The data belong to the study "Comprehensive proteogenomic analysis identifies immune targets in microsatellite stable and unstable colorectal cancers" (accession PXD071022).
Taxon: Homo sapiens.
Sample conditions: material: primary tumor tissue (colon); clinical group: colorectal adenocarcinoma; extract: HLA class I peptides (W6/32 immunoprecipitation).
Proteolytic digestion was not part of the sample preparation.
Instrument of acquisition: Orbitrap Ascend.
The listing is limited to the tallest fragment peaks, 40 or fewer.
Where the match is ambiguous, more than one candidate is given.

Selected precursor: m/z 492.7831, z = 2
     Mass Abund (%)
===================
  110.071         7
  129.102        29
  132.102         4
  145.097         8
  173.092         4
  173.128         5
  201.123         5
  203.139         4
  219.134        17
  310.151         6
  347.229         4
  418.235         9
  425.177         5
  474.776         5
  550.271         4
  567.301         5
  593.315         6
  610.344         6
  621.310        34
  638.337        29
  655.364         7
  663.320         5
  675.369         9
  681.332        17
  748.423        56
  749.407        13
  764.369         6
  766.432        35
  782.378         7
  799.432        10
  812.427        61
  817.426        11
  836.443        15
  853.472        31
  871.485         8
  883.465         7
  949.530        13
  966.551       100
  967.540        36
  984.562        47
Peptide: QPRNAAKSL
Assignment confidence: 0.99
Monoisotopic mass: 983.5512 Da
Precursor mass error: +0.4 ppm
Explained intensity: 46%
Taxon: Homo sapiens
Fragment assignments: 132.102 [y(1)] | 201.123 [y(2)-H2O] | 219.134 [y(2)] | 347.229 [y(3)] | 418.235 [b(8)-H2O²⁺] | 550.271 [b(5)-NH3] | 567.301 [b(5)] | 610.344 [a(6)] | 621.310 [b(6)-NH3] | 638.337 [b(6)] | 748.423 [b(7)-H2O] | 749.407 [b(7)-NH3] | 766.432 [b(7)] | 836.443 [b(8)-NH3] | 853.472 [b(8)] | 984.562 [parent]